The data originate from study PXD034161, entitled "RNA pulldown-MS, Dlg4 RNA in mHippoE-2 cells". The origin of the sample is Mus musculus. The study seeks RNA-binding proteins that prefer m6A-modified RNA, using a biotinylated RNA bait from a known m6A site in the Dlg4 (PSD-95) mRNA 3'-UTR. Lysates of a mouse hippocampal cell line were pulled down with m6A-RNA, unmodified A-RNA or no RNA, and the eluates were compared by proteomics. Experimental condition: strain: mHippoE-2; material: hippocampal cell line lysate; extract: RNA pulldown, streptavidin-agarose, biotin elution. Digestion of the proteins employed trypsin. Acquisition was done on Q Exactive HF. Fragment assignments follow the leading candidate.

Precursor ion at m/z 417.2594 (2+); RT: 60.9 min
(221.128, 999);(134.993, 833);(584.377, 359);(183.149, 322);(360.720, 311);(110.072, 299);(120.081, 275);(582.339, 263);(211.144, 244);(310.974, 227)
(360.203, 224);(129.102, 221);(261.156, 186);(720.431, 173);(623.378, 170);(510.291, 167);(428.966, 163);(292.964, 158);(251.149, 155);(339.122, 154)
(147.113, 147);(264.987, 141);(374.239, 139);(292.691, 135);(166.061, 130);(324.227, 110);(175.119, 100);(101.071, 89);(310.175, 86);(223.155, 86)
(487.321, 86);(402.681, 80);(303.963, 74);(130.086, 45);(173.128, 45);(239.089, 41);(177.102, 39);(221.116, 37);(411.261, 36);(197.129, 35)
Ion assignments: a2 at 183.149; y6^2 at 360.720; b2 at 211.144; y1-18 at 129.102; y6 at 720.431; y5 at 623.378; y4 at 510.291; y1 at 147.113; b3 at 324.227; y2 at 310.175; y1-17 at 130.086; b4 at 411.261
Peptide matches:
#1 LPLSLYK | confident
Modifications: none | Formula: C41H68N8O10 | Theoretical neutral mass: 832.5058 Da | Precursor mass error: -1.9 ppm | Intensity explained: 27% | Backbone bonds with an ion: 6 of 6 | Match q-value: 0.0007 | Source protein: Nucleolar complex protein 4 homolog (Noc4l, Q8BHY2) | Position in protein: 264-270 | Measured neutral mass: 832.504 Da